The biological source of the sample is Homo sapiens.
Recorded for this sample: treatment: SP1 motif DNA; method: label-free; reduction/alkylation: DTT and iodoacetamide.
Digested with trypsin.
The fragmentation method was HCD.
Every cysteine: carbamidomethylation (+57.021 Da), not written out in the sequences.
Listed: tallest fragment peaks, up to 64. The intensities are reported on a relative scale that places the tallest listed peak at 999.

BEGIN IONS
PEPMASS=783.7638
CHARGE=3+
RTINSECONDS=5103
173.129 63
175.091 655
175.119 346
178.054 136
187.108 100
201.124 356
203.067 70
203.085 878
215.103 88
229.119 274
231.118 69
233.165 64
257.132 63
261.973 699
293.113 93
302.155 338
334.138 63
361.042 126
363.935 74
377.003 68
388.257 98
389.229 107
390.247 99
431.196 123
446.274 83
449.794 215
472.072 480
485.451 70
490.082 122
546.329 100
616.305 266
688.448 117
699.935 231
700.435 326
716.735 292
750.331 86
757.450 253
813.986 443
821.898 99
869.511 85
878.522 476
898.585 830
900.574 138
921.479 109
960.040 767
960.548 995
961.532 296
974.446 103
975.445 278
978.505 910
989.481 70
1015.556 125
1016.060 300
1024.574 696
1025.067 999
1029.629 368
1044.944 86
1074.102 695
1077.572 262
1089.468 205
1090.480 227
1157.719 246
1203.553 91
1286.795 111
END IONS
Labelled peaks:
* 175.119 = y1
* 390.247 = y3
* 688.448 = y6
* 898.585 = y8
* 449.794 = y8 2+
* 1029.629 = y9
* 1157.719 = y10
* 699.935 = y12 2+
* 757.450 = y13 2+
* 813.986 = y14 2+
* 960.040 = y16 2+
* 1024.574 = y17 2+
* 1074.102 = y18 2+
* 203.085 = b2
* 302.155 = b3
* 431.196 = b4
* 869.511 = y15-H2O 2+
* 1015.556 = y17-H2O 2+
* 1016.060 = y17-NH3 2+
* 175.091 = a2
* 173.129 = int. LS-CO
* 201.124 = int. LS
* 229.119 = int. VE
* 231.118 = int. MV
* 293.113 = int. EY
* 700.435 = y12 2+ iso1
* 960.548 = y16 2+ iso1
* 1025.067 = y17 2+ iso1
Putative peptide: AMVEYEIDLQKMPLGKLSKR
Reliability: very high
Alternatives: none in contention
Mods: none
Theoretical neutral mass: 2348.2596 Da
Matched intensity: 62%
Backbone bonds with an ion: 12 of 19
Source protein: Poly [ADP-ribose] polymerase 1 (PARP1, P09874)
Location: 685-704
Protein's organism: Homo sapiens
Observed mass: 2348.270 Da
Residues whose order the peaks leave open: A1-M2, Y5-E6, L9-Q10, P13-L14, G15-L17, S18-K19